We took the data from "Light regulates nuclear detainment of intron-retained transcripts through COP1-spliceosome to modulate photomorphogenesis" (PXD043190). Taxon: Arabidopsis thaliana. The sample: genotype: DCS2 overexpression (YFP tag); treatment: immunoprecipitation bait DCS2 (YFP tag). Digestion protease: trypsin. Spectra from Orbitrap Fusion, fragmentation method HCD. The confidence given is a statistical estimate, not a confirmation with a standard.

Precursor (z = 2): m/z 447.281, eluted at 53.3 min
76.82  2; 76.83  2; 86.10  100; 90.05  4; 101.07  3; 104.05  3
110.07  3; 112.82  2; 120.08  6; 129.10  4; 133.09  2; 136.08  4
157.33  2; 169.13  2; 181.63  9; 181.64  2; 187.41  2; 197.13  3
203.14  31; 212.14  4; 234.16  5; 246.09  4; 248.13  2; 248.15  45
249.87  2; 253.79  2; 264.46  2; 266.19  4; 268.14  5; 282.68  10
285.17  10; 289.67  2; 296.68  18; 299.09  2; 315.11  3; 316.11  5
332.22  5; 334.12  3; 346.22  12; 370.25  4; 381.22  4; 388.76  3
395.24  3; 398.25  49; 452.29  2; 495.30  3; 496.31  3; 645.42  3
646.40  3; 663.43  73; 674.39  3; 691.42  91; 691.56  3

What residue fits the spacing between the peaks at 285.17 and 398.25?
Subtraction gives 113.08, which matches the residue mass of leucine or isoleucine (L/I) (113.08).

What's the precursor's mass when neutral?
A neutral mass of 892.547 Da follows from (m/z − 1.00728) × 2.

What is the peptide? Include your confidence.
QRIPPVLA (98%)

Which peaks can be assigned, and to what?
90.05 (y1), 203.14 (y2), 496.31 (y5), 285.17 (b2), 398.25 (b3), 495.30 (b4), 248.15 (b4²⁺), 296.68 (b5²⁺), 691.42 (b6), 346.22 (b6²⁺), 268.14 (b2-NH3), 381.22 (b3-NH3), 674.39 (b6-NH3), 101.07 (a1), 370.25 (a3), 663.43 (a6), 169.13 (internal PV-CO), 197.13 (internal PV), 86.10 (imm L/I)

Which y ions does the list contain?
y1, y2 and y5.

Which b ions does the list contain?
b2, b3, b4, b5 and b6.